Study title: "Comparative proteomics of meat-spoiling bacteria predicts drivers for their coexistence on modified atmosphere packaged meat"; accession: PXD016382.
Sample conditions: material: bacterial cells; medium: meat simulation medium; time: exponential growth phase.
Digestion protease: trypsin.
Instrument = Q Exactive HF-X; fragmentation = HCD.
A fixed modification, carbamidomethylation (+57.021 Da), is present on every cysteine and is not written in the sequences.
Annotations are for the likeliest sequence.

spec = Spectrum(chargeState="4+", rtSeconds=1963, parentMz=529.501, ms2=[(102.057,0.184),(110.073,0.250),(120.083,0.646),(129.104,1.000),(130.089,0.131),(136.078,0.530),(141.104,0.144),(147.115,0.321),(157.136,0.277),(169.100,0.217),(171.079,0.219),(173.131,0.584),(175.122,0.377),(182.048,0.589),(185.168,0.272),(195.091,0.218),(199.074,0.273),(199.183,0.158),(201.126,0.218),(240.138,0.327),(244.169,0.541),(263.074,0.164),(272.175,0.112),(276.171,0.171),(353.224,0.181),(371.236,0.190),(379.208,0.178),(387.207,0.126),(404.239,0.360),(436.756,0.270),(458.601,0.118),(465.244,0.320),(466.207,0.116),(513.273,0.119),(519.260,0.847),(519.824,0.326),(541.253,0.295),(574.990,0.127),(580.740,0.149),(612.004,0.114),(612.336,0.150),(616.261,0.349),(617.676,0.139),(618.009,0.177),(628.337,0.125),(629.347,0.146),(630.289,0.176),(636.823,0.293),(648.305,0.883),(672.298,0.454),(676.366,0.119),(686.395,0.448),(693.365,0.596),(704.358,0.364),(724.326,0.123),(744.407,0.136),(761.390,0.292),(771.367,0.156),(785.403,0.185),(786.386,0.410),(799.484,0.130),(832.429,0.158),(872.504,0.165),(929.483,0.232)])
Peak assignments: 175.122 y1, 541.253 y4, 672.298 y5, 771.367 y6, 466.207 y7++, 580.740 y9++, 616.261 y10++, 785.403 b7, 185.168 a2, 110.073 H immonium, 136.078 Y immonium
ID: VLGHQSYVANDCVMHNDR, 90%
PTMs: only the fixed ones
Chemical formula: C87H135N29O29S2
Matched intensity: 17%
Bonds covered: 8 of 17
Protein match: DNA mismatch repair protein MutS (mutS, A0A1D2LYB1)
Position in protein: 582-599
Taxon: Brochothrix thermosphacta